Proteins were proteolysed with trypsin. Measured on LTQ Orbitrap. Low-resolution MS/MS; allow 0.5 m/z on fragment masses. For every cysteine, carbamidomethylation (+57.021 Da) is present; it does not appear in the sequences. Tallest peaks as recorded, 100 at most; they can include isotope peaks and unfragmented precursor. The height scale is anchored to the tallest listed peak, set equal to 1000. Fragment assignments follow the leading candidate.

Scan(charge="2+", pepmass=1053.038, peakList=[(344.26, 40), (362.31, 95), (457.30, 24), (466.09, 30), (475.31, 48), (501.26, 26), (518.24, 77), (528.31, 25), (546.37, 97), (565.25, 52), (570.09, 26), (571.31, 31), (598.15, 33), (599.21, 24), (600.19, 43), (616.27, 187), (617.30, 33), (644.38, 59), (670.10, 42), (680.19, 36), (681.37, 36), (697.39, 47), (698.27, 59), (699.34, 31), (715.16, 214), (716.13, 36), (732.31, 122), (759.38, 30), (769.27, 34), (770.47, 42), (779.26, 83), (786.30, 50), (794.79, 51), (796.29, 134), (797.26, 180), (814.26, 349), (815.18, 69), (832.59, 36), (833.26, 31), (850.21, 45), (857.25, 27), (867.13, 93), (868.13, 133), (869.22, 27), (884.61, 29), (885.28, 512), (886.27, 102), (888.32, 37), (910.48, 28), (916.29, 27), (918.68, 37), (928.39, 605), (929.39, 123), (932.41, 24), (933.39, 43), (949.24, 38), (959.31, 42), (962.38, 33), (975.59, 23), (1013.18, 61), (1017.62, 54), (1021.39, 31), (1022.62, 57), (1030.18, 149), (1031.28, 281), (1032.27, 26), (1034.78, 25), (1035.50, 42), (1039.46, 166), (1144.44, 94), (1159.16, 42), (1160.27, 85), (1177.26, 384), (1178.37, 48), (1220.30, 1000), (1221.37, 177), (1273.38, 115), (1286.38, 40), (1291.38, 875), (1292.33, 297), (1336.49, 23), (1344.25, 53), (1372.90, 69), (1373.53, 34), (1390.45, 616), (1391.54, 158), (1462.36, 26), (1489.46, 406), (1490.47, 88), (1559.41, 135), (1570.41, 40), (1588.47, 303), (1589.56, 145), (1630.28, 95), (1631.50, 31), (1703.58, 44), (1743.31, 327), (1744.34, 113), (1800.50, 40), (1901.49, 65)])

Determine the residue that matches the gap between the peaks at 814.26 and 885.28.
Delta = 71.02; match: alanine (A) (residue mass 71.04).

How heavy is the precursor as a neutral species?
Subtract 1.00728 from the m/z and multiply the result by 2: 2104.061 Da.

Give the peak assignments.
732.31 → y7
928.39 → y9 +PV
1220.30 → y11 +YE
1291.38 → y12 +A
1390.45 → y13 +V
1489.46 → y14 +V
1588.47 → y15 +V
794.79 → y15(2+)
616.27 → b5
715.16 → b6 +V
814.26 → b7 +V
885.28 → b8 +A
1177.26 → b10 +YE
1559.41 → b13 +PVW
1800.50 → b16 +AIG
1901.49 → b17 +T
1273.38 → y12-18
598.15 → b5-18
796.29 → b7-18
797.26 → b7-17
867.13 → b8-18
868.13 → b8-17
1030.18 → b9-18
1031.28 → b9-17
1159.16 → b10-18
1160.27 → b10-17
857.25 → a8
617.30 → b5 13C
716.13 → b6 13C
815.18 → b7 13C
869.22 → b8-17 13C
886.27 → b8 13C
929.39 → y9 13C
1032.27 → b9-17 13C
1178.37 → b10 13C
1221.37 → y11 13C
1292.33 → y12 13C
1391.54 → y13 13C
1490.47 → y14 13C
1589.56 → y15 13C

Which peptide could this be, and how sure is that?
DWTNVVVAYEPVWAIGTGK [confident, 99%]

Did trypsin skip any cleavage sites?
It has none.

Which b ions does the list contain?
b5, b6, b7, b8, b10, b13, b16 and b17.